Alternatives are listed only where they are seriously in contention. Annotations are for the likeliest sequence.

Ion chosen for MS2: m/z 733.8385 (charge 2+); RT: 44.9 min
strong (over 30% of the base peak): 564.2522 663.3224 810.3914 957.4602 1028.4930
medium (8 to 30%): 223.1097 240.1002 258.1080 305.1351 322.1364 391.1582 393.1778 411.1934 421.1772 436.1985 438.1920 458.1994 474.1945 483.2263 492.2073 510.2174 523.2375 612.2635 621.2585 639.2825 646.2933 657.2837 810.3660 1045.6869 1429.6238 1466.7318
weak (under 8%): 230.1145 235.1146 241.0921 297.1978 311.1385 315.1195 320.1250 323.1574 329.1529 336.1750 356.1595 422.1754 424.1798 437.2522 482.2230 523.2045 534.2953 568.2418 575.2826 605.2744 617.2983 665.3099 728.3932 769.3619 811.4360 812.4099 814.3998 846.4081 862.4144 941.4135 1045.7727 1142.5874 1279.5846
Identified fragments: {"internal QT": 230.1145, "b3-H2O": 258.1080, "internal SYA": 322.1364, "b4-H2O": 421.1772, "y3": 436.1985, "a5": 482.2230, "b5-H2O": 492.2073, "b5": 510.2174, "y4": 564.2522, "b6-H2O": 639.2825, "y5-NH3": 646.2933, "b6": 657.2837, "y5": 663.3224, "y6": 810.3914, "y7": 957.4602, "y8": 1028.4930}
Call: TSSYAFFVQTC[Carbamidomethyl]R
ID confidence: 0.99
Modified residues: carbamidomethylation on C11; Formula: C65H95N17O20S; Precursor mass error: -2.4 ppm; Bond coverage: 6 of 11; Order not shown by the fragments: T1-Y4, T10-R12

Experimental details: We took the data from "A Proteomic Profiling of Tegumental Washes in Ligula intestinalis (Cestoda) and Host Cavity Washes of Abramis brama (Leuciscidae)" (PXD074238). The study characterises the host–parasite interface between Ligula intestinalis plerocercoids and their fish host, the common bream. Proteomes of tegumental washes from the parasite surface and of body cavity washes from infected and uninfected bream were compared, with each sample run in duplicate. The sample: extract: PBS wash with protease inhibitors. Cleavage enzyme: trypsin. Mass spectrometer used: timsTOF Pro.